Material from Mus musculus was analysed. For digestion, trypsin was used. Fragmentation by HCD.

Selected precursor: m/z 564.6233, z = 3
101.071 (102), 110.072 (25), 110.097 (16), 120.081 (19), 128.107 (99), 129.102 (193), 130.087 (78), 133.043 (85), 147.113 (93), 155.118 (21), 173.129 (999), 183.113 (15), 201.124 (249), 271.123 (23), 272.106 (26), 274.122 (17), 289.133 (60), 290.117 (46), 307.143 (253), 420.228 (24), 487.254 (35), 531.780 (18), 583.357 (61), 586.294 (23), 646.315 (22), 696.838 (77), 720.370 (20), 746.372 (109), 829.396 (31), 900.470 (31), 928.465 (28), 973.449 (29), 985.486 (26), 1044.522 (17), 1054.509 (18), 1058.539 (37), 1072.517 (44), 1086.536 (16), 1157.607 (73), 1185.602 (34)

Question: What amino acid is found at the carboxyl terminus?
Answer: K = lysine.

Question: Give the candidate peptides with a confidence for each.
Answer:
#1 TVVTNDRWGVGSIC[+57.0215]K	0.99

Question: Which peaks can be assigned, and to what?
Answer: y1 +K at 147.113, y2 +C[+57.0215] at 307.143, y3 +I at 420.228, y7 at 720.370, y9(2+) +RW at 531.780, y11(2+) +ND at 646.315, y12(2+) +T at 696.838, y13(2+) +V at 746.372, b2 +TV at 201.124, b11 at 1185.602, y1-H2O at 129.102, y1-NH3 at 130.087, y2-H2O at 289.133, y2-NH3 at 290.117, b2-H2O at 183.113, a2 at 173.129, a11 at 1157.607, int(IC[+57.0215]) at 274.122, Imm-C(cam) at 133.043